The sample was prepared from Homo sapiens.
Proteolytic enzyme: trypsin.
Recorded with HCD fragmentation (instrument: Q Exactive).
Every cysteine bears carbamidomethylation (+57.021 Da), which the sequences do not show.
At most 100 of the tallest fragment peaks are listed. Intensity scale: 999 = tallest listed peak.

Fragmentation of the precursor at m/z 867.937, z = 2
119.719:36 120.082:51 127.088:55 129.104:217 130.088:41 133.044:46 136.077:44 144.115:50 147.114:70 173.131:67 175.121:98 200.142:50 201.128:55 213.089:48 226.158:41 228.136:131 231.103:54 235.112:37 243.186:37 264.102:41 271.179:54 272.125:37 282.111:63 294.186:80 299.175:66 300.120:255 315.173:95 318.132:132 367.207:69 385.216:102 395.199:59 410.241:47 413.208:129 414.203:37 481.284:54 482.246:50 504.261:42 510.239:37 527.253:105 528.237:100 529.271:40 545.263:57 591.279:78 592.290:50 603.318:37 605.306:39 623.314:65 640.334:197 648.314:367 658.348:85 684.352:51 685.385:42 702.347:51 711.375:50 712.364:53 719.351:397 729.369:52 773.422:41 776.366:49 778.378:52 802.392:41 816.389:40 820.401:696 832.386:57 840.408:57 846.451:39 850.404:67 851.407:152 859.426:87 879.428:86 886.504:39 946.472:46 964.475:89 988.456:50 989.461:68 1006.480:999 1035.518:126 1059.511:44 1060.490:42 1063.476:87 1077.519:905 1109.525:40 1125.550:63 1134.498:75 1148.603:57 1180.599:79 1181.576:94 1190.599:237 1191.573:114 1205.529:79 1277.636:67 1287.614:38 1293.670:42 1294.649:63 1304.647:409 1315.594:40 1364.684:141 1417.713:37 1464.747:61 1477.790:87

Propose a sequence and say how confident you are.
ETSINLAWTAGSNNTR (99%)

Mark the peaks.
173.131 SI-CO internal, 175.121 y1, 200.142 IN-CO internal, 201.128 SI internal, 213.089 b2-H2O, 228.136 IN internal, 231.103 b2, 299.175 NLA internal, 300.120 b3-H2O, 318.132 b3, 413.208 b4-H2O, 504.261 y4, 527.253 b5-H2O, 528.237 b5-NH3, 545.263 b5, 640.334 b6-H2O, 648.314 y6, 658.348 b6, 711.375 b7-H2O, 712.364 b7-NH3, 719.351 y7, 802.392 y8-H2O, 820.401 y8, 859.426 parent-NH3^2, 989.461 y9-NH3, 1006.480 y9, 1059.511 y10-H2O, 1060.490 y10-NH3, 1077.519 y10, 1190.599 y11, 1287.614 y12-NH3, 1304.647 y12

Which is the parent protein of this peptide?
Non-selective voltage-gated ion channel VDAC3 (VDAC3, Q9Y277), residues 203 to 218.

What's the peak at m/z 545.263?
m/z 545.263 is assigned as b5, that is, the first 5 residues (ETSIN), charge 1+.

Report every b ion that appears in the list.
b2, b3, b5 and b6.

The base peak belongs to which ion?
The peak at m/z 1006.480 belongs to y9, i.e. the last 9 residues (WTAGSNNTR), charge 1+.